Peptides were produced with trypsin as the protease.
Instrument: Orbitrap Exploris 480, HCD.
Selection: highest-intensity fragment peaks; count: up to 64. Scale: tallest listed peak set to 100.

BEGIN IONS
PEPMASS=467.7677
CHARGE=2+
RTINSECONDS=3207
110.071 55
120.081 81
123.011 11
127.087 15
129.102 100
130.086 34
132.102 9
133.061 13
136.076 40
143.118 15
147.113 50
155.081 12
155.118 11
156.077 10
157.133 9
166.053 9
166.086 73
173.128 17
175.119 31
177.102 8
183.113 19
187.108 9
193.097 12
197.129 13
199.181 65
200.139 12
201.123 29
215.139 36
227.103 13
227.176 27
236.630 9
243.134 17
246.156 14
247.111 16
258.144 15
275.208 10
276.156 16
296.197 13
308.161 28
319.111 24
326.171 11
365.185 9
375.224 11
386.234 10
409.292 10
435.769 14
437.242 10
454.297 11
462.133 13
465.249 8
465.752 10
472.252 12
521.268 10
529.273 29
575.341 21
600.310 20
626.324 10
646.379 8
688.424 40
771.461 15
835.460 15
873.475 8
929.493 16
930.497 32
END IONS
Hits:
  VM(+15.99)LSLVEK | 0.99
Modifications: oxidation on M2
Elemental formula: C41H75N9O13S
Monoisotopic mass: 933.5205 Da
Bonds covered: 6 of 7
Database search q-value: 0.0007
Order taken from the database: S4-L5
Assigned peaks: 129.102 y1-H2O+, 130.086 y1-NH3+, 147.113 y1+, 183.113 b2-CH4SO+, 247.111 b2+, 258.144 y2-H2O+, 276.156 y2+, 296.197 b3-CH4SO+, 375.224 y3+, 435.769 p-CH4SO++, 575.341 y5+, 688.424 y6+, 771.461 y7-CH4SO+, 835.460 y7+